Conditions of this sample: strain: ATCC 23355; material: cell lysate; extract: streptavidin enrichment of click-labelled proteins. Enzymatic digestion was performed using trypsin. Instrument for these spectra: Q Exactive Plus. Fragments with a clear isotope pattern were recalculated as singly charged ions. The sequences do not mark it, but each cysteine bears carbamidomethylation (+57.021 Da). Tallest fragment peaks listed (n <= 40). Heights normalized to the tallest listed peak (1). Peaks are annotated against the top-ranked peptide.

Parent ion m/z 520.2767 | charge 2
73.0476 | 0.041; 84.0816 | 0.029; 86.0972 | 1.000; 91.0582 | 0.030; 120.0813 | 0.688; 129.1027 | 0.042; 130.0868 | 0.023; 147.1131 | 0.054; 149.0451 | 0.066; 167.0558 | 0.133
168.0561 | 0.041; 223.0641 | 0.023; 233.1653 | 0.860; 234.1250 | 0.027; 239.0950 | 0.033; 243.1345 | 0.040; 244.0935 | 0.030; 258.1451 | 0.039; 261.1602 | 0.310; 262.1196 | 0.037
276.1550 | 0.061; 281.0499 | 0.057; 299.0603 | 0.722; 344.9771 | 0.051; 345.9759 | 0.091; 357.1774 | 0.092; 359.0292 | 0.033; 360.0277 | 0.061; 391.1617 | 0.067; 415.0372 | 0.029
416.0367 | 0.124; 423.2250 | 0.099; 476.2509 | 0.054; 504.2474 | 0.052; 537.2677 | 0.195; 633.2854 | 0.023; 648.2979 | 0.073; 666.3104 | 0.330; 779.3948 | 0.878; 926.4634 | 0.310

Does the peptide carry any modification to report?
No, there is none to report.

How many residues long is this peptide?
The peptide has 8 residues.

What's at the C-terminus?
The residue is lysine (K).

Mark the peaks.
84.0816 is immonium K-17, 86.0972 is immonium L/I, 120.0813 is immonium F, 129.1027 is y1-18, 130.0868 is y1-17, 147.1131 is y1, 233.1653 is a2, 234.1250 is internal NF-28, 243.1345 is internal IE, 244.0935 is internal EN, 258.1451 is y2-18, 261.1602 is b2, 262.1196 is internal NF, 276.1550 is y2, 357.1774 is internal IEN, 391.1617 is internal ENF, 423.2250 is y3, 504.2474 is internal FIEN, 537.2677 is y4, 648.2979 is y5-18, 666.3104 is y5, 779.3948 is y6, 926.4634 is y7

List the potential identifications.
LFIENFEK 99%

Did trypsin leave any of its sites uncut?
No.

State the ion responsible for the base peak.
The peak at m/z 86.0972 belongs to immonium L/I, i.e. the immonium ion of leucine or isoleucine.

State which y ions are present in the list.
y1, y2, y3, y4, y5, y6 and y7.